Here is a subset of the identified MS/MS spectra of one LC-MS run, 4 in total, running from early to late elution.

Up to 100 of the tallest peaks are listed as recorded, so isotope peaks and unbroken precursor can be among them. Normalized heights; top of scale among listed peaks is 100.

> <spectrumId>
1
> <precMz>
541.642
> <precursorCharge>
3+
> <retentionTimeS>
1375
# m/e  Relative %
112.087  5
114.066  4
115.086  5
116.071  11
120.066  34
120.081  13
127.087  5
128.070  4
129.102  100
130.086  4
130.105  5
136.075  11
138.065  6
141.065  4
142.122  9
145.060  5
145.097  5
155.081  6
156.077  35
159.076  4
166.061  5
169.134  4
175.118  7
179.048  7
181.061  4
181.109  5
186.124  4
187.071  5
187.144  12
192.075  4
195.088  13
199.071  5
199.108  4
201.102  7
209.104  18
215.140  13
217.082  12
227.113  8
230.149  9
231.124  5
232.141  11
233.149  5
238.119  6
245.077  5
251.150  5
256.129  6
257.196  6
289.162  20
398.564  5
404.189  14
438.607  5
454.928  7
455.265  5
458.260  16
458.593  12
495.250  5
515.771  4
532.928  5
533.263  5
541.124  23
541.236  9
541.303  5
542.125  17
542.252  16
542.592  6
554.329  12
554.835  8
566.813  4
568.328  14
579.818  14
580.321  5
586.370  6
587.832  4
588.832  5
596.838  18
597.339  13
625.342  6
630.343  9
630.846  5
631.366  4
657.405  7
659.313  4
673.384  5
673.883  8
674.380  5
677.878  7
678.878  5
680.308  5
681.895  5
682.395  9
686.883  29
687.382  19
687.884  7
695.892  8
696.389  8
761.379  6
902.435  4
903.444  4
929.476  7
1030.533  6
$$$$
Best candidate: LTKKFSRHHGPTIT, secure, 99%
Explained intensity: 22% | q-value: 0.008
Fragment annotation:
- 120.066: y1
- 686.883: b12-H2O^2
- 687.382: b12-H2O^2+i
- 596.838: b10^2
- 568.328: b9^2
- 215.140: b2
- 120.081: immonium F
- 597.339: b10^2+i
- 187.144: a2
- 695.892: b12^2
- 696.389: b12^2+i
- 687.884: b12-H2O^2+2i
- 233.149: y2
- 112.087: immonium R-NH3
- 587.832: b10-H2O^2

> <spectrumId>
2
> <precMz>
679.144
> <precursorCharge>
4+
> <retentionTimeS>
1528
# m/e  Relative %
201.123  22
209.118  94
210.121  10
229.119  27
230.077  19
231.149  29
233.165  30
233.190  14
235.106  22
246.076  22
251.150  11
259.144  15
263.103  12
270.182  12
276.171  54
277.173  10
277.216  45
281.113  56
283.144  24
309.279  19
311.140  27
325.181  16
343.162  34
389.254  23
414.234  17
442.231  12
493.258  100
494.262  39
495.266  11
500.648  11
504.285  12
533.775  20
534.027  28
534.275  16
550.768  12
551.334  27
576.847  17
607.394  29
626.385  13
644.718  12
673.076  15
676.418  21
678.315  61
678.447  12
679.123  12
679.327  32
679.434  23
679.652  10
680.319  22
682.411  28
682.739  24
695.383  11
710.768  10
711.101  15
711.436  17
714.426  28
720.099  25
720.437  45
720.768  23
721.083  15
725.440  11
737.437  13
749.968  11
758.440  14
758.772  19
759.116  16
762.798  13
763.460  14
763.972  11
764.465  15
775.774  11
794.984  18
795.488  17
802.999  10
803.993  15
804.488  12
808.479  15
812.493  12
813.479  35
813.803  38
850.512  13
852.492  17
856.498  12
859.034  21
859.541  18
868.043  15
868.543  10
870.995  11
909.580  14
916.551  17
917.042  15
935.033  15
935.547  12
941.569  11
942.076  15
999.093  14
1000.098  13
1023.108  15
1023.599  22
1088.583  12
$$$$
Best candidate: FKIDNVKKARVQVVAGKKYFIDF, secure, 99%
Explained intensity: 20% | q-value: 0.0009
Fragment annotation:
- 281.113: y2
- 276.171: b2
- 813.479: y21^3
- 343.162: internal-IDN
- 714.426: b12^2
- 389.254: b3
- 259.144: b2-NH3
- 935.033: y16^2
- 942.076: b17^2+i
- 999.093: y17^2
- 737.437: y19^3
- 504.285: b4
- 263.103: y2-H2O
- 270.182: internal-VVA
- 1088.583: y9
- 442.231: internal-IDNV
- 870.995: y15^2
- 941.569: b17^2
- 763.972: b13^2
- 775.774: y20^3
- 277.173: b2+i

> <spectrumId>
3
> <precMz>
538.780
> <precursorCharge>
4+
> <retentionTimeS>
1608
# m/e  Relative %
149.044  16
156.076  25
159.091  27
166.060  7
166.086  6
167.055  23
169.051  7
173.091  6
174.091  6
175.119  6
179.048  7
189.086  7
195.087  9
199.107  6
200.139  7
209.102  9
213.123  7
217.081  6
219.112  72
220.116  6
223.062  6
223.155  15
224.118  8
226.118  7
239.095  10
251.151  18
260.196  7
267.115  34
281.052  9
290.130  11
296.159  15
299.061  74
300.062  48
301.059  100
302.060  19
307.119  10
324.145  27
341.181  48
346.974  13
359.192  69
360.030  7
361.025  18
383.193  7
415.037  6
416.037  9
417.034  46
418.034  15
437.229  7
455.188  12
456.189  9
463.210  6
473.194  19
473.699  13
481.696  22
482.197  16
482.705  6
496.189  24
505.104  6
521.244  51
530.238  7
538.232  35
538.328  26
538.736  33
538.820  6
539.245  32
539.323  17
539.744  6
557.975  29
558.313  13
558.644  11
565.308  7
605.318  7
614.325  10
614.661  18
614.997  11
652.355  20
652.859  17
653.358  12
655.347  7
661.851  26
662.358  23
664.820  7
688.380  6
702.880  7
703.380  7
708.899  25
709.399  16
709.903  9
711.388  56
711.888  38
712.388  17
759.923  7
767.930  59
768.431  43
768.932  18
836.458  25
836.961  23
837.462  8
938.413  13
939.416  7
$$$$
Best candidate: YMWHLVGHQRNNRQVTL, probable, 90%
Explained intensity: 25% | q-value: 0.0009
Fragment annotation:
- 767.930: y13^2
- 711.388: y12^2
- 768.431: y13^2+i
- 711.888: y12^2+i
- 267.115: a2
- 557.975: y14^3
- 159.091: immonium W
- 661.851: y11^2
- 836.458: y14^2
- 662.358: y11^2+i
- 836.961: y14^2+i
- 768.932: y13^2+2i
- 712.388: y12^2+2i
- 558.313: y14^3+i
- 558.644: y14^3+2i
- 837.462: y14^2+2i
- 703.380: y12-NH3^2+i
- 702.880: y12-NH3^2

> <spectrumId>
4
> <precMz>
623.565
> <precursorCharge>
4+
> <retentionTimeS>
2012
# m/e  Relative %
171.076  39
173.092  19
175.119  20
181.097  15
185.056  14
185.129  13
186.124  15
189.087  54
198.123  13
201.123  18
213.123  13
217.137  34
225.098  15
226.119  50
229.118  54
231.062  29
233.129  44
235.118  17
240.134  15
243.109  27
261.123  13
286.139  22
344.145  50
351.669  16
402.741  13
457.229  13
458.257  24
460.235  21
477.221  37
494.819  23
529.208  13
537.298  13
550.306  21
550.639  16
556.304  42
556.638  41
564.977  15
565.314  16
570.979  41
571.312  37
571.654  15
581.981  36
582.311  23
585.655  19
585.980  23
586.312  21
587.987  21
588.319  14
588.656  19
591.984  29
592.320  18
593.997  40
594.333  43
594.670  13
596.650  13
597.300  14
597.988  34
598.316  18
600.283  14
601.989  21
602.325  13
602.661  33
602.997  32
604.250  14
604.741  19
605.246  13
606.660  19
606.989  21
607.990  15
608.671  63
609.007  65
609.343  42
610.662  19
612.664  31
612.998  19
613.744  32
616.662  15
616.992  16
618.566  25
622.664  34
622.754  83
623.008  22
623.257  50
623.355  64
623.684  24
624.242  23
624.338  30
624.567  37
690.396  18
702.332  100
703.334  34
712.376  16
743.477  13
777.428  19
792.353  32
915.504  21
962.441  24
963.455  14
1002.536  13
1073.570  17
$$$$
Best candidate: DDILASPPRLPEPQPYPGAPHHS, probable, 90%
Explained intensity: 13% | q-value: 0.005
Fragment annotation:
- 702.332: y7
- 344.145: b3
- 477.221: y4
- 703.334: y7+i
- 231.062: b2
- 243.109: y2
- 962.441: y9
- 351.669: y7^2
- 225.098: y2-H2O
- 457.229: b4

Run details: The specimen is from Homo sapiens. Sample details: material: urine; method: CE-MS/MS, Orbitrap Velos, positive mode, HCD. Undigested sample; no protease applied.